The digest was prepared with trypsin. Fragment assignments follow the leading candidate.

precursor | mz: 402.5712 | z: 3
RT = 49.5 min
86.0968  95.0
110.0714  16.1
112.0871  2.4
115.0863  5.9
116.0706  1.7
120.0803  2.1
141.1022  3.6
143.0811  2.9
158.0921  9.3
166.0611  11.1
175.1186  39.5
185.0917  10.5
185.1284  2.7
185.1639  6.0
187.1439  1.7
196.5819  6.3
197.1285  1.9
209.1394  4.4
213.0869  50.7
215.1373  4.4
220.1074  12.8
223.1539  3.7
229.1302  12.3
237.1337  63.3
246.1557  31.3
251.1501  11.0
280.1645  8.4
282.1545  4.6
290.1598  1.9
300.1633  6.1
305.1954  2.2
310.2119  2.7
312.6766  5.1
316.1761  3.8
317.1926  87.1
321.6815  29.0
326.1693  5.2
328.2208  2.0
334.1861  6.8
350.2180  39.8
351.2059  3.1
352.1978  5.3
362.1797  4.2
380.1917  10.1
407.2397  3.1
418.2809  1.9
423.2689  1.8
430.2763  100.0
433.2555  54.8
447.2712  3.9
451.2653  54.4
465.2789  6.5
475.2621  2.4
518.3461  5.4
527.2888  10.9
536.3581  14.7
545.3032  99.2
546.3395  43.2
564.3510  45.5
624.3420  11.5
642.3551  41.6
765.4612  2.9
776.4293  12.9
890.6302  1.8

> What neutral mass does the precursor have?
1204.692 Da; that is (m/z − 1.00728) times 3.

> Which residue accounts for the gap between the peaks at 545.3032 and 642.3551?
A gap of 97.0519 fits proline (P), residue mass 97.0528.

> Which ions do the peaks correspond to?
y1+ +R 175.1186
y2+ +A 246.1557
y3+ +A 317.1926
y4+ +L 430.2763
y5+ +D 545.3032
y6+ +P 642.3551
y6++ 321.6815
b2+ +VH 237.1337
b3+ +I 350.2180
b4+ +T 451.2653
b5+ +L 564.3510
b7+ +PD 776.4293
y1-NH3+ 158.0921
y2-NH3+ 229.1302
y3-NH3+ 300.1633
y5-H2O+ 527.2888
y6-H2O+ 624.3420
y6-H2O++ 312.6766
b4-H2O+ 433.2555
b5-H2O+ 546.3395
a2+ 209.1394
a4+ 423.2689
a5+ 536.3581
AA-CO internal 115.0863
AA internal 143.0811
PD-CO internal 185.0917
LA internal 185.1284
IT-CO internal 187.1439
IT-H2O internal 197.1285
PD internal 213.0869
IT internal 215.1373
HI-CO internal 223.1539
HI internal 251.1501
ITL-H2O internal 310.2119
LPD internal 326.1693
ITL internal 328.2208
HIT-H2O internal 334.1861
HIT internal 352.1978
HITL internal 465.2789
L/I immonium 86.0968
H immonium 110.0714
R-NH3 immonium 112.0871

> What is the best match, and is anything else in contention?
#1 VHITLPDLAAR: firm, 99%

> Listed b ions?
b2, b3, b4, b5 and b7.

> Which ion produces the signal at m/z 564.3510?
Ion b5+ is the peak at m/z 564.3510: the first 5 residues (VHITL), charge 1+.

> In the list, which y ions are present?
y1, y2, y3, y4, y5 and y6.